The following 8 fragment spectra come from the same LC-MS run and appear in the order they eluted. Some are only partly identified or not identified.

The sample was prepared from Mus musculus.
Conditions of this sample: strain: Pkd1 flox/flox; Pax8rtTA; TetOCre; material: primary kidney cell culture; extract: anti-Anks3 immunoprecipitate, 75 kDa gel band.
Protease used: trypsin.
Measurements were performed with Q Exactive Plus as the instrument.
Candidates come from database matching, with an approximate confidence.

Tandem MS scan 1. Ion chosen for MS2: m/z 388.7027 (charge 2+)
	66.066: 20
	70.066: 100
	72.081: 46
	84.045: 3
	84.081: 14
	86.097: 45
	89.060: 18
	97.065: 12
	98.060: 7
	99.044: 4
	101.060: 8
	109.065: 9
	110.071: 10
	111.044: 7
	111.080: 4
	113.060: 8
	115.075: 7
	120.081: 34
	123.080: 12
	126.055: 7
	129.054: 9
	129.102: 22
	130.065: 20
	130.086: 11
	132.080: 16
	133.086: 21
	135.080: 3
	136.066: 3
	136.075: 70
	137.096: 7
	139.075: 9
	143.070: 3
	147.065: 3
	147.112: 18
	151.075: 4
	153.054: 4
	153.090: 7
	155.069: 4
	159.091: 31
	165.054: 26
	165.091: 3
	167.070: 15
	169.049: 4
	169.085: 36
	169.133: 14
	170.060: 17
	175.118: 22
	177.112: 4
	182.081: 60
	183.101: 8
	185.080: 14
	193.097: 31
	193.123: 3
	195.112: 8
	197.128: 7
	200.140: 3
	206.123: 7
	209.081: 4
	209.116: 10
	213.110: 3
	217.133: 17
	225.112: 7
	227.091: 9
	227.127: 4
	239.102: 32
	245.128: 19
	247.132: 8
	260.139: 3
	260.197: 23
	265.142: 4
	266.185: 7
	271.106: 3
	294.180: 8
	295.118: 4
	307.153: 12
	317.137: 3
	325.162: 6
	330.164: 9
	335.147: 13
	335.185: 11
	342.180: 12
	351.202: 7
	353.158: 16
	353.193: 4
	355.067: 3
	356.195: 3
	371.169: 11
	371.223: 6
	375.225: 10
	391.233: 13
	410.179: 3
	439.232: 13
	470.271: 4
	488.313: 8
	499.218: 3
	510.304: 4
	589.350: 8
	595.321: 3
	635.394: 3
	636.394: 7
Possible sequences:
#1 FPPPVGY, 30%
Interpreted peaks: 182.081 is y1; 239.102 is y2; 245.128 is b2; 342.180 is b3; 439.232 is b4; 595.321 is b6; 217.133 is a2; 294.180 is internal-PPV; 351.202 is internal-PPVG; 391.233 is internal-PPPV; 70.066 is imm(P); 72.081 is imm(V); 120.081 is imm(F); 136.075 is imm(Y)

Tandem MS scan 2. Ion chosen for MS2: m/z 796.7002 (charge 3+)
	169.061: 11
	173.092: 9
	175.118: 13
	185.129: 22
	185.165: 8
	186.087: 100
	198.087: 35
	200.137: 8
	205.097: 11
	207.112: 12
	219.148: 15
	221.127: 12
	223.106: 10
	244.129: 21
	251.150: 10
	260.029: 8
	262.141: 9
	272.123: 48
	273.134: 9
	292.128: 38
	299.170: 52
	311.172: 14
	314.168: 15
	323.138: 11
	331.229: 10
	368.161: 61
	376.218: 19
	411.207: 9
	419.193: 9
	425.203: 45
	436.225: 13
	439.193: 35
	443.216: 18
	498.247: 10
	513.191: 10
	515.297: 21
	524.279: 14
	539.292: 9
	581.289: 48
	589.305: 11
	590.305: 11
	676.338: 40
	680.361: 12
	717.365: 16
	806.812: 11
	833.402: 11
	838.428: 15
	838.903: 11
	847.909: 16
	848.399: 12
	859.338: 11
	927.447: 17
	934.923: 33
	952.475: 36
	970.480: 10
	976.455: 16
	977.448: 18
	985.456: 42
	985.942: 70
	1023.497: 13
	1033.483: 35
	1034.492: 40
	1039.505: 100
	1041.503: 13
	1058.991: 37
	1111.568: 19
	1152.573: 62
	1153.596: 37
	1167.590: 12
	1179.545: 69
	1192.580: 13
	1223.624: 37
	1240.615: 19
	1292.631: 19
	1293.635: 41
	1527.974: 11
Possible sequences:
#1 GDVFTC(+71.04)SVMHEALHNHYTQK, 90%
PTMs: propionamide on C6 | Chemical formula: C103H154N30O32S2 | Backbone bonds with an ion: 10 of 19
Interpreted peaks: 376.218 is y3; 539.292 is y4; 676.338 is y5; 927.447 is y7; 1111.568 is y9; 1240.615 is y10; 847.909 is y14++; 934.923 is y15++; 985.456 is y16++; 1058.991 is y17++; 272.123 is b3; 419.193 is b4; 1023.497 is y8-NH3; 838.903 is y14-H2O++; 976.455 is y16-H2O++; 244.129 is a3

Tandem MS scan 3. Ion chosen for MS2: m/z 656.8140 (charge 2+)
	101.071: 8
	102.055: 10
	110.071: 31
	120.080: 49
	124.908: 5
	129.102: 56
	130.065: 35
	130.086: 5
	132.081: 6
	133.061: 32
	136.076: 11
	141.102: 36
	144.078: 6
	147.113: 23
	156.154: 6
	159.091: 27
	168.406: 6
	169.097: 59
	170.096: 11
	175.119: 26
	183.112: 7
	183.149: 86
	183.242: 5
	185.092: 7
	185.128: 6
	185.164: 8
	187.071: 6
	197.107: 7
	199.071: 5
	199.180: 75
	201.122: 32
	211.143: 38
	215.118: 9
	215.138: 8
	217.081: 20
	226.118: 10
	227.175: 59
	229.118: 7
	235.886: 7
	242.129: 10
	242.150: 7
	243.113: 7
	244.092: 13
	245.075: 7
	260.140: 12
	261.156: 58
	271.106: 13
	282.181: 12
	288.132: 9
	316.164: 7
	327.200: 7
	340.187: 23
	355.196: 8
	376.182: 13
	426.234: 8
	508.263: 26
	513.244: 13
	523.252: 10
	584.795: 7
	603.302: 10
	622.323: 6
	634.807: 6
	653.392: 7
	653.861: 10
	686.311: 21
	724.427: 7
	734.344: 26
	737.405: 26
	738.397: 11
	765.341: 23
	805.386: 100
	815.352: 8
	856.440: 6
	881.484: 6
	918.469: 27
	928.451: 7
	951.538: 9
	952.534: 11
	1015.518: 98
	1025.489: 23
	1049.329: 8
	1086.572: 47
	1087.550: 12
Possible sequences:
#1 WTPIEYFN(+0.98)NK, 95%
PTMs: deamidation on N8 | Chemical formula: C63H85N13O18 | Backbone bonds with an ion: 8 of 9
Interpreted peaks: 147.113 is y1; 261.156 is y2; 376.182 is y3; 523.252 is y4; 686.311 is y5; 815.352 is y6; 928.451 is y7; 1025.489 is y8; 513.244 is y8++; 288.132 is b2; 129.102 is y1-H2O; 130.086 is y1-NH3; 260.140 is a2; 102.055 is imm(E); 120.080 is imm(F); 136.076 is imm(Y); 159.091 is imm(W)

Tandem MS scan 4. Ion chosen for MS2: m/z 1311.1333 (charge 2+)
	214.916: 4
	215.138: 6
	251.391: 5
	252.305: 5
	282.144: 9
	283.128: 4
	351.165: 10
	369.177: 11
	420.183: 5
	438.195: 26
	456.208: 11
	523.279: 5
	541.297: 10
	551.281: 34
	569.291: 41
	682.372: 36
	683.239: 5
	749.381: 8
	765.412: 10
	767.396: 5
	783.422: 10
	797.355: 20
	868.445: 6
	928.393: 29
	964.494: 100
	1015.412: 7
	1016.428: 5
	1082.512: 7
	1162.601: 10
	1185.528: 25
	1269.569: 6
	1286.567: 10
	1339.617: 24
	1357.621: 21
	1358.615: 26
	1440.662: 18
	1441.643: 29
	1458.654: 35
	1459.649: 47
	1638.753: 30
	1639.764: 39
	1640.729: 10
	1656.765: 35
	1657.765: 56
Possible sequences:
#1 SNSSGNLHMSGLTATPTPPSSSIITY as its M+1 isotope, 90%
PTMs: none | Chemical formula: C111H178N30O41S | Backbone bonds with an ion: 9 of 25 | Organism: Mus musculus
Interpreted peaks: 283.128 is y2; 964.494 is y9; 1162.601 is y11; 797.355 is b8; 928.393 is b9; 1015.412 is b10; 1185.528 is b12; 1286.567 is b13; 1357.621 is b14; 1458.654 is b15; 1656.765 is b17; 1269.569 is b13-NH3; 1339.617 is b14-H2O; 1440.662 is b15-H2O; 1441.643 is b15-NH3; 1638.753 is b17-H2O; 1639.764 is b17-NH3; 215.138 is internal-LT; 282.144 is internal-PPS; 369.177 is internal-PPSS; 456.208 is internal-PPSSS; 569.291 is internal-PPSSSI; 1358.615 is b14 13C; 1459.649 is b15 13C; 1657.765 is b17 13C

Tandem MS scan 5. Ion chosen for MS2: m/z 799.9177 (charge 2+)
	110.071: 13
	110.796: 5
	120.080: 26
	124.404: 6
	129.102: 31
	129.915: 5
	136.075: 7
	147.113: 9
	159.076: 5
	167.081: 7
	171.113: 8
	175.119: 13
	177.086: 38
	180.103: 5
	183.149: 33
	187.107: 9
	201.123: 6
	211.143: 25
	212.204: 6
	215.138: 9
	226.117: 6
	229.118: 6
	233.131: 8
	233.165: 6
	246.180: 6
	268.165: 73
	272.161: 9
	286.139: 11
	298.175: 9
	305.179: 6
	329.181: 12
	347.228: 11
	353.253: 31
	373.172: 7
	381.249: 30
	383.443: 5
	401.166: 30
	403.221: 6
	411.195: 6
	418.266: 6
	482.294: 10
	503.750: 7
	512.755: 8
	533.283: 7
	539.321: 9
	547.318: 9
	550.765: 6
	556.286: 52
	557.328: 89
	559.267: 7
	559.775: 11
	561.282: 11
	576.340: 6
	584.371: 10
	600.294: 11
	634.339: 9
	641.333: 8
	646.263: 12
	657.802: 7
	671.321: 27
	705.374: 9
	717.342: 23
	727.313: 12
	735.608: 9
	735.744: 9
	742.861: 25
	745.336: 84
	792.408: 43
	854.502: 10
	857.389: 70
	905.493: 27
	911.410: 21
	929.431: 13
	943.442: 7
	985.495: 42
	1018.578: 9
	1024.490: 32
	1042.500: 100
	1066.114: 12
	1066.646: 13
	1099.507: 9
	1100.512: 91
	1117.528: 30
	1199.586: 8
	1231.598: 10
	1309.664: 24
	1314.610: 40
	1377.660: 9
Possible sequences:
#1 KADDSEVPSLPLGLTG, 90%
PTMs: none | Chemical formula: C69H115N17O26 | Backbone bonds with an ion: 6 of 15 | Organism: Mus musculus
Interpreted peaks: 177.086 is y2; 557.328 is y6; 854.502 is y9; 646.263 is b6; 745.336 is b7; 929.431 is b9; 1042.500 is b10; 1309.664 is b13; 159.076 is y2-H2O; 272.161 is y3-H2O; 329.181 is y4-H2O; 539.321 is y6-H2O; 727.313 is b7-H2O; 911.410 is b9-H2O; 1024.490 is b10-H2O; 512.755 is b10-H2O++; 561.282 is b11-H2O++; 717.342 is a7; 268.165 is internal-PLG; 298.175 is internal-PSL; 381.249 is internal-LPLG; 482.294 is internal-PLGLT

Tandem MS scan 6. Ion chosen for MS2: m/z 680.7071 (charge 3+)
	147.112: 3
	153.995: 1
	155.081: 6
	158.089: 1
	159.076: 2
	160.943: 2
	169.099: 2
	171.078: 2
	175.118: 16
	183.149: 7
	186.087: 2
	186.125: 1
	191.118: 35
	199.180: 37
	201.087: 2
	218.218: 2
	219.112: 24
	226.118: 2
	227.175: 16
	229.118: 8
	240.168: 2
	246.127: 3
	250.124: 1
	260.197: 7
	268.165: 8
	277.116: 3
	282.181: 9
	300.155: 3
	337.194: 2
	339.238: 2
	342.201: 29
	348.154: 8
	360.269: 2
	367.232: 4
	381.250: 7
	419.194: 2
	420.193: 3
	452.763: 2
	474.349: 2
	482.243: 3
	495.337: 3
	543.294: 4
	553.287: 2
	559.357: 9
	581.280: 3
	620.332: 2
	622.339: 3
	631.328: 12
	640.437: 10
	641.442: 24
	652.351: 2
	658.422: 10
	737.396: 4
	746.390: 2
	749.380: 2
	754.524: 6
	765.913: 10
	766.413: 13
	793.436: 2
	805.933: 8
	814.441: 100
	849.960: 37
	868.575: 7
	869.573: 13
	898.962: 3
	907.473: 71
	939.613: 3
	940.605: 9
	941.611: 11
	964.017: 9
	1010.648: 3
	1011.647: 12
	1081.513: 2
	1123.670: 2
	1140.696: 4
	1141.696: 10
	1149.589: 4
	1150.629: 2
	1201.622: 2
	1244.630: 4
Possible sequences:
#1 LLDAPGIVPGPNSEVGTILR, carrying a sodium ion in place of a proton (+21.982 Da) at an undetermined site, 90%
Organism: Mus musculus
Interpreted peaks: 175.118 is y1; 559.357 is y5; 658.422 is y6; 631.328 is y12++; 765.913 is y15++; 814.441 is y16++; 849.960 is y17++; 907.473 is y18++; 964.017 is y19++; 227.175 is b2; 342.201 is b3; 1244.630 is y12-NH3; 805.933 is y16-NH3++; 898.962 is y18-NH3++; 199.180 is a2; 155.081 is internal-PG; 159.076 is internal-GT; 169.099 is internal-AP; 226.118 is internal-APG; 229.118 is internal-LD; 268.165 is internal-PGI; 300.155 is internal-LDA; 367.232 is internal-PGIV; 766.413 is y15++ 13C

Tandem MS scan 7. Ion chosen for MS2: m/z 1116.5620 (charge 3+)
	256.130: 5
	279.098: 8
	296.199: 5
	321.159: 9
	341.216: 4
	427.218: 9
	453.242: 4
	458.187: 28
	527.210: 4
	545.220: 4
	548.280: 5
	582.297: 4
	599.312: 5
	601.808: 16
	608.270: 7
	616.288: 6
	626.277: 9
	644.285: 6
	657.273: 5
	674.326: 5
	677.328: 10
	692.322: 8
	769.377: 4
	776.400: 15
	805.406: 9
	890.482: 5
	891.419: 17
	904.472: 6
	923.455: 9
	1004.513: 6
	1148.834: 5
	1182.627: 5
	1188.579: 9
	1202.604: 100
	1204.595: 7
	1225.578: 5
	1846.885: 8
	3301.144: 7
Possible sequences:
#1 DYVNSLLVQGGVGSLPGTSDSVPTLDVENIC(+71.04)K, 40%
Interpreted peaks: 321.159 is y2; 548.280 is y4; 677.328 is y5; 776.400 is y6; 891.419 is y7; 1004.513 is y8; 1202.604 is y10; 601.808 is y10++; 923.455 is y17++; 279.098 is b2; 692.322 is b6; 805.406 is b7; 904.472 is b8; 674.326 is b6-H2O; 256.130 is internal-PGT; 341.216 is internal-LVQ; 427.218 is internal-PTLD; 458.187 is internal-DVEN; 545.220 is internal-PGTSDS

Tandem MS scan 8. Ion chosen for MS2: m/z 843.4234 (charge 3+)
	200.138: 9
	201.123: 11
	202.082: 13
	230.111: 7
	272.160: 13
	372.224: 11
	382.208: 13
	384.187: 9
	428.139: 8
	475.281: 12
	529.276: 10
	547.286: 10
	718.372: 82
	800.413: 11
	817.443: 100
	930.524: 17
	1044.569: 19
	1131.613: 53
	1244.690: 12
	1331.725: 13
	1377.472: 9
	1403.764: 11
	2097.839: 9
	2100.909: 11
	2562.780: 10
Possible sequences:
#1 GLTGAFEDTSFASLSNLVNENTLK, 90%
PTMs: none | Chemical formula: C110H174N28O40 | Backbone bonds with an ion: 10 of 23 | Organism: Mus musculus
Interpreted peaks: 475.281 is y4; 718.372 is y6; 817.443 is y7; 930.524 is y8; 1044.569 is y9; 1131.613 is y10; 1244.690 is y11; 1331.725 is y12; 272.160 is b3; 547.286 is b6; 800.413 is y7-NH3; 382.208 is b5-H2O; 529.276 is b6-H2O; 201.123 is internal-SL; 202.082 is internal-SN; 230.111 is internal-TGA